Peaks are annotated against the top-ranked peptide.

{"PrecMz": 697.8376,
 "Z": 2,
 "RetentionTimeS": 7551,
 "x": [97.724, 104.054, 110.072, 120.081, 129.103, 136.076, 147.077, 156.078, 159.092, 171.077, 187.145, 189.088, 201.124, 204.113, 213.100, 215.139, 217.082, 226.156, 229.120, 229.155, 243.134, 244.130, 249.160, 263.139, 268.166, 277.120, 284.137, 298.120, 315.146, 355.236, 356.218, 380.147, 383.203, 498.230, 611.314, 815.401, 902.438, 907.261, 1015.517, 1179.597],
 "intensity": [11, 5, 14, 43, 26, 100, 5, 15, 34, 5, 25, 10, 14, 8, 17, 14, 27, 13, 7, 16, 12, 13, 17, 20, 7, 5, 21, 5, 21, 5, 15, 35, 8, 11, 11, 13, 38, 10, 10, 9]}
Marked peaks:
  110.072 H immonium
  120.081 F immonium
  136.076 Y immonium
  156.078 y1
  189.088 a2
  201.124 int LS
  213.100 y2
  217.082 b2
  229.120 int LD
  284.137 y3
  380.147 b3
  383.203 y4
  498.230 y5
  611.314 y6
  815.401 y8
  902.438 y9
  1015.517 y10
Putative peptide: TDYLSGFLDVAGH
Estimated confidence: very high
Modified residues: none; Precursor mass error: +6.6 ppm; Bond coverage: 10 of 12; From protein: Heparanase (NEMVEDRAFT_v1g132247, A7SUG9); Protein positions: 209-221; Order not shown by the fragments: T1-D2, G6-F7

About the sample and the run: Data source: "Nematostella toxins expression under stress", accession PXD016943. The biological material was derived from Nematostella vectensis. The sample: material: whole polyps (3 females pooled); strain: North Carolina population; treatment: control (20 °C, normal conditions). Digestion protease: trypsin. How were the spectra acquired? On Q Exactive, using HCD.